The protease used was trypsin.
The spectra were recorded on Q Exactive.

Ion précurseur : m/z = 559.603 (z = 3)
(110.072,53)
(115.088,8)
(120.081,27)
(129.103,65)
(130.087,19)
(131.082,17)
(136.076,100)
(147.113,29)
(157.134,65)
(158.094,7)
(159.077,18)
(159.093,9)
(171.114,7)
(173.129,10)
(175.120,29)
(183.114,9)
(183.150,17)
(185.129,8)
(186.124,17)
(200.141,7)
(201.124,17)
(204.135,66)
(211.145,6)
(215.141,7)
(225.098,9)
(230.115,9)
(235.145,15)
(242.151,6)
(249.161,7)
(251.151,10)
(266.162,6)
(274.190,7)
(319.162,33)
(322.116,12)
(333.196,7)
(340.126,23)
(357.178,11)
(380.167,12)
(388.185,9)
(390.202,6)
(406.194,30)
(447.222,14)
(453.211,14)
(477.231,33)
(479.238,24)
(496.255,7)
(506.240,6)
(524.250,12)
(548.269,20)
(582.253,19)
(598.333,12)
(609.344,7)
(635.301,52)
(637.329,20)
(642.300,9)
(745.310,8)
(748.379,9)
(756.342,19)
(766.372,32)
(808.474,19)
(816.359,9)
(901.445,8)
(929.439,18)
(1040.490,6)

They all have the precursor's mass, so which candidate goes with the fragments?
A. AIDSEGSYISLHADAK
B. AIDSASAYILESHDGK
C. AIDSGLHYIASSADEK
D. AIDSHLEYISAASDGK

Option D. b and y ions matched in the spectrum: 2 for A, 4 for B, 2 for C and 14 for D.

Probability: 0.90
Peak identities:
110.072  imm. H
129.103  y1-H2O
130.087  y1-NH3
131.082  int(SA-CO)
136.076  imm. Y
147.113  y1
157.134  a2
159.077  int(SA)
173.129  int(IS-CO)
183.114  int(IS-H2O)
185.129  b2
186.124  y2-H2O
201.124  int(IS)
204.135  y2
225.098  int(SH)
230.115  y5-H2O^2+
251.151  int(HL)
319.162  y3
322.116  int(DSH-H2O)
340.126  int(DSH)
388.185  y4-H2O
406.194  y4
447.222  y9-H2O^2+
453.211  int(IDSH)
477.231  y5
496.255  a5
506.240  b5-H2O
524.250  b5
548.269  y6
635.301  y7
637.329  b6
748.379  y8
766.372  b7
901.445  a8
929.439  b8
1040.490  y10